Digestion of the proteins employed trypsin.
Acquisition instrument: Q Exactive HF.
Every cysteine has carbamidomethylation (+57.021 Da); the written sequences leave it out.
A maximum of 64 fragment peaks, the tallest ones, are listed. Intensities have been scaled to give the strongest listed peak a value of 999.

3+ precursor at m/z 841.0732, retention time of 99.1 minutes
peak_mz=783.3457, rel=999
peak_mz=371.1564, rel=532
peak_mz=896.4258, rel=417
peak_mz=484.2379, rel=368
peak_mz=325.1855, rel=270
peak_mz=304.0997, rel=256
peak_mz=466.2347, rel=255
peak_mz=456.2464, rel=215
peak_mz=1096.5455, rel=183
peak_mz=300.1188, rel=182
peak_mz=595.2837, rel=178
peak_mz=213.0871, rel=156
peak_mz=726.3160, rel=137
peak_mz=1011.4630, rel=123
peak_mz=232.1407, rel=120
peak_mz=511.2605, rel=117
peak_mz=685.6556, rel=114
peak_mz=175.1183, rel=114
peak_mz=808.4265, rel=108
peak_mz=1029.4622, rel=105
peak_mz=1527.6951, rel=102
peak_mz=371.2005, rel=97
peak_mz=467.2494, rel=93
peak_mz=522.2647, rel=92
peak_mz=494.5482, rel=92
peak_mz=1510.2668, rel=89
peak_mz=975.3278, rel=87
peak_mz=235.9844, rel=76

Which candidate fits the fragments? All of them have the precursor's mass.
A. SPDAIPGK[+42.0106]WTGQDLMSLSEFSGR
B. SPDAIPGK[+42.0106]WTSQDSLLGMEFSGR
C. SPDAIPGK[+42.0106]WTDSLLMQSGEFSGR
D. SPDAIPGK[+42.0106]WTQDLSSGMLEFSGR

B = SPDAIPGK[+42.0106]WTSQDSLLGMEFSGR. Ion matches (b and y): 9 for A, 13 for B, 9 for C and 10 for D.

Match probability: 0.99
Fragment assignments:
  175.1183 y1
  213.0871 int. PD
  232.1407 y2
  300.1188 b3
  325.1855 int. PGK[+42.0106]
  371.1564 b4
  456.2464 a5
  466.2347 y4
  484.2379 b5
  595.2837 y5
  726.3160 y6
  783.3457 y7
  808.4265 b8
  896.4258 y8
  1096.5455 y10
  1527.6951 y14